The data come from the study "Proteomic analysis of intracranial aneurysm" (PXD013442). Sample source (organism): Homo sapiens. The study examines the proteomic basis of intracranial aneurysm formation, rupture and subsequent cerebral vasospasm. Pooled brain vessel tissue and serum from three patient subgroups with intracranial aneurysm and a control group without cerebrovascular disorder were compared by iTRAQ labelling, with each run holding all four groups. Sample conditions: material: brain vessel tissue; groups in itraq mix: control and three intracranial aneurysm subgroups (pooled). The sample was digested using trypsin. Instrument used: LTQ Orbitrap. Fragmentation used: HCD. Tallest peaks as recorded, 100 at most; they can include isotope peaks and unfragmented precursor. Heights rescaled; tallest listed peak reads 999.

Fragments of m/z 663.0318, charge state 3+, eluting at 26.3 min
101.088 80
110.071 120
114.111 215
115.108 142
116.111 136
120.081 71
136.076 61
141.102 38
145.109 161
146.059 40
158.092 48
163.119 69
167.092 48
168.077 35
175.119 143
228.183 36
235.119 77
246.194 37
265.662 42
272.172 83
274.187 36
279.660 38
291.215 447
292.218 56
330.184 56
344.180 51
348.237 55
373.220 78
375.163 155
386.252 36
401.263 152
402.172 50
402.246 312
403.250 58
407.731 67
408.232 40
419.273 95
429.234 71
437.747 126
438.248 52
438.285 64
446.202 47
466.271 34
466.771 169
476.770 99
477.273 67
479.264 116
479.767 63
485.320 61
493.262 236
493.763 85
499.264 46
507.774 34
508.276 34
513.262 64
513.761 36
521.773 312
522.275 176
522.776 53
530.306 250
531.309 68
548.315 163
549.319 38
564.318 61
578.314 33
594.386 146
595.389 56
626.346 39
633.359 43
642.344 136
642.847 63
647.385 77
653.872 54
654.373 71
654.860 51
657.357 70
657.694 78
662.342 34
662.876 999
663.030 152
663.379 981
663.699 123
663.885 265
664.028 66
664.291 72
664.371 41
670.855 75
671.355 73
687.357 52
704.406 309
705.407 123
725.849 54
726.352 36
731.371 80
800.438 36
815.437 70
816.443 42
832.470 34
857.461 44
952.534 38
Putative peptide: [+144.1021]-QREELGQGLQGVEQK[+144.1021] (confidence 95%)
Theoretical neutral mass: 1986.0738 Da | Precursor error: -0.1 ppm | Share of listed intensity explained: 47% | Bond coverage: 12 of 14 | Protein match: Cytoskeleton-associated protein 4 (CKAP4, Q07065) | Location: 147-161 | Organism: Homo sapiens | Residues the ladder does not order: Q1-E3
Annotation: 114.111 is reporter, 115.108 is reporter, 116.111 is reporter, 145.109 is tag ion, 274.187 is y1-NH3, 279.660 is b3^2+, 291.215 is y1, 292.218 is y1 isotope, 344.180 is b4^2+, 401.263 is y2-H2O, 402.246 is y2-NH3, 403.250 is y2-NH3 isotope, 407.731 is y6-H2O^2+, 408.232 is y6-H2O^2+ isotope, 419.273 is y2, 429.234 is b6^2+, 493.262 is b7^2+, 493.763 is b7^2+ isotope, 513.262 is b8-NH3^2+, 513.761 is b8-NH3^2+ isotope, 521.773 is b8^2+, 522.275 is b8^2+ isotope, 522.776 is b8^2+ 2nd isotope, 530.306 is y3-H2O, 531.309 is y3-H2O isotope, 548.315 is y3, 549.319 is y3 isotope, 578.314 is b9^2+, 642.344 is b10^2+, 642.847 is b10^2+ isotope, 647.385 is y4, 657.357 is precursor-NH3^3+, 657.694 is precursor-NH3^3+ isotope, 663.030 is precursor^3+, 670.855 is b11^2+, 671.355 is b11^2+ isotope, 687.357 is b4, 704.406 is y5, 705.407 is y5 isotope, 800.438 is b5, 815.437 is y6-NH3, 816.443 is y6-NH3 isotope, 832.470 is y6, 857.461 is b6